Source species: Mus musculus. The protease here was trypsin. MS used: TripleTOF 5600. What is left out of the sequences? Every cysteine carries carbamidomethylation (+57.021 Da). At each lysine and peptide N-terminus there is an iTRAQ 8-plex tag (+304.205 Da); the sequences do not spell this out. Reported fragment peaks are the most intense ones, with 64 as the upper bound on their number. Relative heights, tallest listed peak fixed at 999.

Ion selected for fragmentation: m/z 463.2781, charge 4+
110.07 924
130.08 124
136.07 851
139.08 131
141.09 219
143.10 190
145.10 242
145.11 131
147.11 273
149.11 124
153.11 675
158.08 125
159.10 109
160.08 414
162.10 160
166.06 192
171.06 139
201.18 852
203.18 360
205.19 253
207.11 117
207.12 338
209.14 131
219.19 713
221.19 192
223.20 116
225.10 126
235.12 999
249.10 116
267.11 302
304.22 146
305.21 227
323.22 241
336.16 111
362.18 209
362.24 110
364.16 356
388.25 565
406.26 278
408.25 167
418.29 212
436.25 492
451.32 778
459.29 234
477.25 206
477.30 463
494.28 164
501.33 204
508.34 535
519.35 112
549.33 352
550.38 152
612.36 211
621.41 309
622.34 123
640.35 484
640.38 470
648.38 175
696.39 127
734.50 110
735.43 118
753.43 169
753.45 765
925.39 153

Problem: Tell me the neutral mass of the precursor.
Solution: Applying (m/z − 1.00728) × 4 yields 1849.083 Da.

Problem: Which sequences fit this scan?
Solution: TAYLPHELLGK (99%)

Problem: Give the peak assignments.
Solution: imm. H at 110.07, imm. Y at 136.07, b1 at 406.26, y1 at 451.32, b2-H2O at 459.29, b2 at 477.30, b6++ at 494.28, y2 at 508.34, y7++ at 549.33, a3 at 612.36, y3 at 621.41, b3-H2O at 622.34, b3 at 640.35, y4 at 734.50, b4-H2O at 735.43, b4 at 753.45

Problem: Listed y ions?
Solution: y1, y2, y3, y4 and y7.

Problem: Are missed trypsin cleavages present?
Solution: Missed cleavages: none.

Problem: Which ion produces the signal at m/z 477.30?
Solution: What appears at m/z 477.30 is b2, namely the first 2 residues (TA), charge 1+.